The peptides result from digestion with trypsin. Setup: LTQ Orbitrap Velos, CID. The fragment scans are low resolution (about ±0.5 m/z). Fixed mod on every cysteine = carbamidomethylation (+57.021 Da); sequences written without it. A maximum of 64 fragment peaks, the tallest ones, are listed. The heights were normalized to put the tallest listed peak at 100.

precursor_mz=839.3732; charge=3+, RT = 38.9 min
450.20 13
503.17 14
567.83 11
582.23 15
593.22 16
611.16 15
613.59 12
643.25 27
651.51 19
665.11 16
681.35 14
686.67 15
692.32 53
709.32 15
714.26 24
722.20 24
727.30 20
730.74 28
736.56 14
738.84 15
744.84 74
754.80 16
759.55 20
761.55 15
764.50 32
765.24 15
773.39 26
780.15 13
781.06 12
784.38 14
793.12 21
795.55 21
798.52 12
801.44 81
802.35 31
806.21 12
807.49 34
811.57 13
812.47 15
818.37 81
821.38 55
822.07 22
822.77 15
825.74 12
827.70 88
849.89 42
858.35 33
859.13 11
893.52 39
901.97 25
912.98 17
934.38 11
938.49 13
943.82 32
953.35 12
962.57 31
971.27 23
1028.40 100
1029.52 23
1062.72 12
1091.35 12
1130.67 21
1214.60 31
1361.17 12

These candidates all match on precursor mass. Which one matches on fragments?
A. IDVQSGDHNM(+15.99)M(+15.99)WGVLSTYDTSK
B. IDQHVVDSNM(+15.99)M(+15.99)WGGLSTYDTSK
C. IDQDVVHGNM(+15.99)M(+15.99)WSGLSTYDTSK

Select B (IDQHVVDSNM(+15.99)M(+15.99)WGGLSTYDTSK). b and y ions matched: 7 for A, 22 for B and 10 for C.

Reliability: 99%
Marked peaks:
| m/z | ion |
|---|---|
| 450.20 | y4+ |
| 593.22 | b5+ |
| 681.35 | y12++ |
| 692.32 | b6+ |
| 714.26 | y6+ |
| 744.84 | b12++ |
| 754.80 | y13++ |
| 764.50 | b13-H2O++ |
| 773.39 | b13++ |
| 784.38 | y7-NH3+ |
| 801.44 | y7+ |
| 802.35 | y7+ isotope |
| 807.49 | b7+ |
| 858.35 | b15++ |
| 901.97 | b16++ |
| 912.98 | y16++ |
| 953.35 | y9-H2O+ or y17-H2O++ |
| 962.57 | y17++ |
| 971.27 | y9+ |
| 1028.40 | y10+ |
| 1029.52 | y10+ isotope |
| 1091.35 | b19++ |
| 1214.60 | y11+ |